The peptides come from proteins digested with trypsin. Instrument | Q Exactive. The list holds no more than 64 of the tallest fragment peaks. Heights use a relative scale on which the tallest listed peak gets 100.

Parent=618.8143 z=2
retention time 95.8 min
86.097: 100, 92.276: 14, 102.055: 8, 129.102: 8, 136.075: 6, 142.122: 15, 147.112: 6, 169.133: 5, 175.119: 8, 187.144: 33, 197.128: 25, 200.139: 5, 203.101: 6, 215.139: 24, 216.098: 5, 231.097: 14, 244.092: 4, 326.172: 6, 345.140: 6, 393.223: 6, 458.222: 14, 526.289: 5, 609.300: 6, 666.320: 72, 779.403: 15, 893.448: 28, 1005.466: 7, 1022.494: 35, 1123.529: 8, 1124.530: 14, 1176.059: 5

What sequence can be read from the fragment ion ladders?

Neutral precursor mass: 1235.614 Da, from m/z 618.8143 at charge 2+.

y-ion series, C-terminus onward, starting at 19.018 (water plus a proton):
y1 175.119: +156.101 = R
y3 393.223: +218.104 = possibly A + F (order not shown)
y5 609.300: +216.077 = possibly D + T, or E + S (order not shown)
y6 666.320: +57.020 = G
y7 779.403: +113.083 = L/I
y8 893.448: +114.045 = N
y9 1022.494: +129.046 = E
y10 1123.529: +101.035 = T
Remaining mass between the last y ion and MH+: 113.09 = L/I

Start at 1.007 (a proton) and follow the b series from the N-terminus:
b2 215.139: +214.132 = possibly L/I + T (order not shown)
b4 458.222: +243.083 = possibly D + Q, or E + N, or G + W (order not shown)

Together the steps give LTENLG{216.077}{218.104}R, with each open stretch written as its mass. Leu and Ile weigh the same, so both are written L.

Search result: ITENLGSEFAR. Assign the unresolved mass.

SE accounts for the 216.077 gap (calc. 216.075).
FA accounts for the 218.104 gap (calc. 218.106).
Whole peptide: calculated 1235.615 Da, measured 1235.614.

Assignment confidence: 0.99
Assignments:
imm. L/I	86.097
y6	666.320
y9	1022.494
a2	187.144
y8	893.448
b2-H2O	197.128
b2	215.139
y7	779.403
TE internal	231.097
b4	458.222
y1	175.119
y10	1123.529
imm. E	102.055
y9-NH3	1005.466
y5	609.300
y3	393.223
TE-CO internal	203.101
b3-H2O	326.172
TEN internal	345.140
EN-CO internal	216.098
EN internal	244.092